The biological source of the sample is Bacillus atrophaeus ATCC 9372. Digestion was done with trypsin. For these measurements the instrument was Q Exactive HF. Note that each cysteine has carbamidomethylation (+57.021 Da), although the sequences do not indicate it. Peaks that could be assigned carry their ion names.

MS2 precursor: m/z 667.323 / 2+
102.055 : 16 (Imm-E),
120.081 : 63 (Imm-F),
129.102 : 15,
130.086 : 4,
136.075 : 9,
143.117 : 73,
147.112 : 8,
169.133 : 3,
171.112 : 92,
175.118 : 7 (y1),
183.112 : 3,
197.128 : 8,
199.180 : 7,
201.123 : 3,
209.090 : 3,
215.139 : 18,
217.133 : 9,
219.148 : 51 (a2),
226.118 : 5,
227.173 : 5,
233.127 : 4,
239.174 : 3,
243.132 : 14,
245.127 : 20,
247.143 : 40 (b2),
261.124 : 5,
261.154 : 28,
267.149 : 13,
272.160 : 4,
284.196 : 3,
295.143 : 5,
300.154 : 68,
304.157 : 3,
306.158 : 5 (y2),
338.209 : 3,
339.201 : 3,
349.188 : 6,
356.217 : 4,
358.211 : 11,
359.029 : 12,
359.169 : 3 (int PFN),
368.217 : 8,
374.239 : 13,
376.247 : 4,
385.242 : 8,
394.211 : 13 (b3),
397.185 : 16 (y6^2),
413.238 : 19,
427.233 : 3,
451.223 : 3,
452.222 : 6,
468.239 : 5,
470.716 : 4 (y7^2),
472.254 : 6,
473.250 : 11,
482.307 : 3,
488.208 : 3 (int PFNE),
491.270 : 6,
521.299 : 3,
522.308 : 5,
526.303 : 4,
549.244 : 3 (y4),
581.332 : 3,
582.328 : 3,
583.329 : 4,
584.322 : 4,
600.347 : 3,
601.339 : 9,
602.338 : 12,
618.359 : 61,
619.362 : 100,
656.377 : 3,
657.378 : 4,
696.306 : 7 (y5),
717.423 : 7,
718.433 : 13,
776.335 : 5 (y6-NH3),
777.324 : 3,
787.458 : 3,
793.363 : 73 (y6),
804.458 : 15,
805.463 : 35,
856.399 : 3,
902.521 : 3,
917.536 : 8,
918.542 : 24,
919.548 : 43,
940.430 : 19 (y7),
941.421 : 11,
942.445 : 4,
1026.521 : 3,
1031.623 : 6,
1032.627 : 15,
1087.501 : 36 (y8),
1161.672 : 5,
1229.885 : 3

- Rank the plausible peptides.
  FVFFPFNEMR
Confidence: 0.99